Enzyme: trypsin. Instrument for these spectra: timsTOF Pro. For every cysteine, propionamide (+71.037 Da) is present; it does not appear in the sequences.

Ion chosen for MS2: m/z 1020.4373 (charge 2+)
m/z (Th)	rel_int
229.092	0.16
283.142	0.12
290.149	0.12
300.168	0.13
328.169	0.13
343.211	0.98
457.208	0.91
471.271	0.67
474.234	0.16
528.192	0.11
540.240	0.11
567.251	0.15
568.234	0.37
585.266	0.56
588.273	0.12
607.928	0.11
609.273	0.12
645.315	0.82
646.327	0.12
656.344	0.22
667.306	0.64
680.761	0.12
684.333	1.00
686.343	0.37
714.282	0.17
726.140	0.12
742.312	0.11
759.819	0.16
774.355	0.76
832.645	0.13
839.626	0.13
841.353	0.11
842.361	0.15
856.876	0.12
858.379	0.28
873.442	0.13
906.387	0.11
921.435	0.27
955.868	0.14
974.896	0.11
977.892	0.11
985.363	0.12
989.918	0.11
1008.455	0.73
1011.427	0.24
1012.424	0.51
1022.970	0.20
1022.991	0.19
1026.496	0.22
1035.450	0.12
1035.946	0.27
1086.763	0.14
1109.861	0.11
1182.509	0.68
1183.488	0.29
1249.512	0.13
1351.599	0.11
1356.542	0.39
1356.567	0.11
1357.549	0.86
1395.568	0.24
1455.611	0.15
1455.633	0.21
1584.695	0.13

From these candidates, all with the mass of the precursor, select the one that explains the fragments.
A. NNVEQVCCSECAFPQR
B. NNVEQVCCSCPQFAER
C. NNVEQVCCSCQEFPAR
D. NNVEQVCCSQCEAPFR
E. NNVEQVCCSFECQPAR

It is E, NNVEQVCCSFECQPAR.

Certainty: confident
Fragment matches: 229.09 b2; 300.17 a3; 343.21 y3; 457.21 b4; 471.27 y4; 567.25 b5-H2O; 568.23 b5-NH3; 585.27 b5; 645.32 y5; 667.31 b6-NH3; 684.33 b6; 774.36 y6; 841.35 b7-NH3; 856.88 y13(2+); 858.38 b7; 906.39 y14(2+); 921.44 y7; 1008.46 y8; 1011.43 prec-H2O(2+); 1182.51 y9; 1249.51 b10-NH3; 1356.54 y10; 1395.57 b11; 1455.61 y11